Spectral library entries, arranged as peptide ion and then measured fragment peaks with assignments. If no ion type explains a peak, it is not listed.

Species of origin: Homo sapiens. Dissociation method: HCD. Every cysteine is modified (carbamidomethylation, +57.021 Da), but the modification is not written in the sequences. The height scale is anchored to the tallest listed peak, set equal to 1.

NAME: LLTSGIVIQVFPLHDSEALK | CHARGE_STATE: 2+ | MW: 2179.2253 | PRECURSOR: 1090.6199
       mz Intensity       ion
=============================
  1009.53     1.000        y9
  1156.60     0.931       y10
  1496.81     0.775       y13
  1595.88     0.604       y14
  1255.67     0.508       y11
  1383.74     0.491       y12
  1366.70     0.476   y12-NH3
   684.43     0.366        b7
   585.36     0.332        b6
   472.28     0.330        b5
   799.39     0.238        y7
   454.26     0.209    b5-H2O
   666.42     0.165    b7-H2O
   567.35     0.163    b6-H2O
   359.19     0.152 internal LTSG
   227.18     0.150        b2
   557.36     0.148        a6
   357.21     0.144 internal SGIV
   547.31     0.136        y5
   662.33     0.124        y6
   199.18     0.117        a2
   656.43     0.116        a7
  1365.72     0.111   y12-H2O
   444.28     0.107        a5
  1766.01     0.107       y16
   925.58     0.062        b9
   798.45     0.060     y14^2
  1138.60     0.058   y10-H2O
   258.15     0.057 internal SGI
   797.52     0.049        b8
   328.22     0.048        b3
   331.23     0.044        y3
  1479.80     0.042   y13-NH3
  1853.02     0.041       y17
   991.52     0.040    y9-H2O
   977.54     0.037     y18^2
  1024.65     0.037       b10
   779.51     0.036    b8-H2O
   270.18     0.034 internal GIV
   215.14     0.033 internal LT
   679.30     0.033 internal PLHDSE
END
Match confidence: 0.99

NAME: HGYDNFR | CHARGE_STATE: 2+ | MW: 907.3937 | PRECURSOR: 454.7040
       mz Intensity       ion
=============================
   771.34     1.000        y6
   110.07     0.966     Imm-H
   195.09     0.297        b2
   714.32     0.246        y5
   436.23     0.209        y3
   175.12     0.104        y1
   445.70     0.103 parent-H2O^2
   551.26     0.099        y4
   167.09     0.065        a2
   120.08     0.061     Imm-F
   473.18     0.058        b4
   587.22     0.057        b5
   158.09     0.057    y1-NH3
   340.14     0.024    b3-H2O
   419.21     0.022    y3-NH3
   136.08     0.022     Imm-Y
   754.32     0.021    y6-NH3
   305.16     0.019    y2-NH3
   358.15     0.018        b3
   734.29     0.013        b6
   322.19     0.011        y2
END
Match confidence: 0.99

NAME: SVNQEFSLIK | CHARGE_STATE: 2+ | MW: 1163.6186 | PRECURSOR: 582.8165
       mz Intensity       ion
=============================
   159.11     1.000        a2
   978.52     0.583        y8
   736.42     0.299        y6
   607.38     0.262        y5
   187.11     0.250        b2
   147.11     0.164        y1
   460.31     0.164        y4
   961.50     0.151    y8-NH3
   864.48     0.146        y7
   243.11     0.142 internal NQ
   260.20     0.112        y2
   847.46     0.096    y7-NH3
   130.09     0.076    y1-NH3
   372.15     0.072 internal NQE
   129.10     0.055    y1-H2O
   373.28     0.055        y3
   301.15     0.045        b3
   718.41     0.043    y6-H2O
   120.08     0.038     Imm-F
   423.74     0.034  y7-H2O^2
   489.77     0.032      y8^2
   519.22     0.027 internal NQEF
   846.47     0.027    y7-H2O
   258.11     0.027 internal QE
   477.23     0.022 internal EFSL
   405.18     0.019 internal QEF
   481.26     0.019  y8-NH3^2
END
Match confidence: 0.99

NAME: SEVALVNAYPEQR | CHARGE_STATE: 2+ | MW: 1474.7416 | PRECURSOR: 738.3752
       mz Intensity       ion
=============================
   877.41     1.000        y7
   976.48     0.681        y8
   529.27     0.656        y4
   217.08     0.445        b2
   316.15     0.419        b3
   387.19     0.394        b4
   692.33     0.375        y5
  1089.57     0.312        y9
   763.37     0.264        y6
  1160.60     0.233       y10
   500.27     0.217        b5
   303.18     0.164        y2
   482.26     0.131    b5-H2O
   369.18     0.117    b4-H2O
   512.25     0.099    y4-NH3
   189.09     0.096        a2
   284.20     0.090 internal VAL
   472.27     0.087        a5
   359.19     0.070        a4
   784.42     0.064        b8
   860.39     0.058    y7-NH3
   298.14     0.055    b3-H2O
   599.34     0.054        b6
   175.12     0.052        y1
   185.13     0.047 internal AL
   136.08     0.043     Imm-Y
   171.11     0.040 internal VA
  1259.67     0.035       y11
   581.33     0.032    b6-H2O
   383.27     0.030 internal VALV
   157.13     0.027 internal AL-CO
   288.16     0.026        a3
END
Match confidence: 0.99